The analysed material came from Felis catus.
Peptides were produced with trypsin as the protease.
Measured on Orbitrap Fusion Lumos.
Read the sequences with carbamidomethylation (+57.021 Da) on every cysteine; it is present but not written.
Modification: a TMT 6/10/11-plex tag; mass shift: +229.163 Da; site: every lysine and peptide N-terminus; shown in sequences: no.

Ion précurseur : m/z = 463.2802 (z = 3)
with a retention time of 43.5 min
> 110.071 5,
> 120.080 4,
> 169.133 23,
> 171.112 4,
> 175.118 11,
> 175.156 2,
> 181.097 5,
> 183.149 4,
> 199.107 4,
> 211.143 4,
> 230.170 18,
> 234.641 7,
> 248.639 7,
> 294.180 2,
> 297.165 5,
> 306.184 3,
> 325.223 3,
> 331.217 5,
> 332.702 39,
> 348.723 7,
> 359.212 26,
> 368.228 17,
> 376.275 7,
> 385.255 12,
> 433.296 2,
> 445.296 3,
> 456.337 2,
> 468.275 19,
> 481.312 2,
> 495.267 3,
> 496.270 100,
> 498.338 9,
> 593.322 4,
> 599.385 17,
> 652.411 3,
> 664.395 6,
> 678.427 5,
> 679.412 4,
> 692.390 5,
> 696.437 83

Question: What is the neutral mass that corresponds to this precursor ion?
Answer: 1386.819 Da, calculated as (m/z − 1.00728) × 3.

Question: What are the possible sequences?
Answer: {"EHPVPTLPLR": "99%"}

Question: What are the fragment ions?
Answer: 110.071: imm. H, 171.112: internal PT-CO, 175.118: y1, 181.097: internal PT-H2O, 183.149: internal LP-CO, 199.107: internal PT, 211.143: internal LP, 230.170: intact tag, 248.639: b2^2, 294.180: internal PVP, 297.165: b3^2, 331.217: a1, 348.723: y6^2, 359.212: b1, 368.228: y3-NH3, 385.255: y3, 468.275: a2, 481.312: y4-NH3, 496.270: b2, 498.338: y4, 593.322: b3, 599.385: y5, 664.395: a4, 678.427: y6-H2O, 679.412: y6-NH3, 692.390: b4, 696.437: y6

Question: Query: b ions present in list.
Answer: b1, b2, b3 and b4.

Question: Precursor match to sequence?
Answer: m/z calculated: 463.2802. Resulting error: +0.1 ppm.

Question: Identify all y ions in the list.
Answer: y1, y3, y4, y5 and y6.